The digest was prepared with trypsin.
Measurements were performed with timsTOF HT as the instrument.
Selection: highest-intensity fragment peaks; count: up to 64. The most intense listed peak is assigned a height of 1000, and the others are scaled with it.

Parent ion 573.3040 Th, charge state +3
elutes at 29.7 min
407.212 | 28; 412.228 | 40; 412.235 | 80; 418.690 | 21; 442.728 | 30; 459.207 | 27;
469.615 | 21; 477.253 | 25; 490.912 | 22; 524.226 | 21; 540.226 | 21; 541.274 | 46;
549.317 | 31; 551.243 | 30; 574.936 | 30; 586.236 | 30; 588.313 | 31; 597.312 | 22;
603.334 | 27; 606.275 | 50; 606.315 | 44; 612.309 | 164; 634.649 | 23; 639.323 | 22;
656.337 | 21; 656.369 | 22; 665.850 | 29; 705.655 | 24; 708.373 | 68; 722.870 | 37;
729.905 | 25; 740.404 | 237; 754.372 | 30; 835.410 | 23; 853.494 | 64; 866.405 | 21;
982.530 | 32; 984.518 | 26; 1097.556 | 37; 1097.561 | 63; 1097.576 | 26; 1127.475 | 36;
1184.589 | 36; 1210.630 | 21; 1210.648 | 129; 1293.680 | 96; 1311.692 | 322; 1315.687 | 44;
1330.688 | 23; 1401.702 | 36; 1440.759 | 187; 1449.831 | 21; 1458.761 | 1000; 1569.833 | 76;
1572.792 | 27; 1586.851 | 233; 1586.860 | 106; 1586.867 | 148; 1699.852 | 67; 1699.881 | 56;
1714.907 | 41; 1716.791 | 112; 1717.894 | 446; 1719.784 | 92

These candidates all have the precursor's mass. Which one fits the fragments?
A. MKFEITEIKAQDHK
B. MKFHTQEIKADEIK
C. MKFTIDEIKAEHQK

Answer: C
Matched b and y ion counts: 5 for A, 5 for B and 13 for C.

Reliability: 99%
Annotated peaks: b3 407.212, y3 412.228, TIDE internal 459.207, y4 541.274, y10-NH3^2+ 597.312, b5-H2O 603.334, y5 612.309, y11^2+ 656.337, y6 740.404, y7 853.494, y8 982.530, y9 1097.561, y10 1210.648, y11-H2O 1293.680, y11 1311.692, y12-H2O 1440.759, y12 1458.761, y13-NH3 1569.833, y13 1586.851, p 1717.894